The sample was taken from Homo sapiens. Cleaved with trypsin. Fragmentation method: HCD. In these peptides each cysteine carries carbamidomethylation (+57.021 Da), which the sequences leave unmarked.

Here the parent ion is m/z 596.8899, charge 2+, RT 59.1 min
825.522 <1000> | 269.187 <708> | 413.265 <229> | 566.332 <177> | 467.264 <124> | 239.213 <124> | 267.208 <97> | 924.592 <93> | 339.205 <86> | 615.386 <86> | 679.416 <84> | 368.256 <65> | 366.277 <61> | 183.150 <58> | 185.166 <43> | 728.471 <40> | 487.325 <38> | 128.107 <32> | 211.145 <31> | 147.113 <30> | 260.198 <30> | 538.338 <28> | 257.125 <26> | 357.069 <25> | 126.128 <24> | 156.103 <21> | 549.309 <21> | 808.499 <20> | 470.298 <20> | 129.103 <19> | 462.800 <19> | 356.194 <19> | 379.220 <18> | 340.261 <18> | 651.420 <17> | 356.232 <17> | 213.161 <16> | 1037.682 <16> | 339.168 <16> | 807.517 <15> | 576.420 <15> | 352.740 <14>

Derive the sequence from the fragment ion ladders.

The precursor has m/z 596.8899 and charge 2+, which gives a neutral mass of 1191.765 Da.

y series, read from the C-terminus, beginning at water plus a proton (19.018):
y1 147.113: +128.095 = K
y2 260.198: +113.085 = L/I
y4 487.325: +227.127 = perhaps A + R, or L/I + N, or Q + V (order unknown)
y5 615.386: +128.061 = Q
y6 728.471: +113.085 = L/I
y7 825.522: +97.051 = P
y8 924.592: +99.070 = V
y9 1037.682: +113.090 = L/I
Subtract the last y ion from the whole peptide (MH+): 155.09 = L/I with the terminal +42.01

Stepping through the b ions from the N-terminus, beginning from a proton (1.007):
b1 156.103: +155.096 = L/I with the terminal +42.01
b2 269.187: +113.084 = L/I
b3 368.256: +99.069 = V

Reading, N- to C-terminus: [+42.0106]-LLVPLQ[gap 227.127]LK (unresolved stretches are given as masses). Mass does not tell L from I, so L stands for either.

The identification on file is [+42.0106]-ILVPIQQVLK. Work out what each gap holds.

227.127 = QV (calculated 227.127)
Calculated mass 1191.759 Da; observed 1191.765 Da.

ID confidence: 99%
Matched peaks: {"a(1)": 128.107, "y(1)-H2O": 129.103, "y(1)": 147.113, "b(1)": 156.103, "int(PI-CO)": 183.150, "int(LV-CO)": 185.166, "int(PI)": 211.145, "int(LV)": 213.161, "int(QQ)": 257.125, "y(2)": 260.198, "b(2)": 269.187, "int(PIQ)": 339.205, "a(3)": 340.261, "int(QQV)": 356.194, "b(3)": 368.256, "y(7)++": 413.265, "y(8)++": 462.800, "int(PIQQ)": 467.264, "y(4)-NH3": 470.298, "y(4)": 487.325, "int(PIQQV)": 566.332, "y(5)": 615.386, "int(PIQQVL)": 679.416, "y(6)": 728.471, "y(7)-NH3": 808.499, "y(7)": 825.522, "y(8)": 924.592, "y(9)": 1037.682}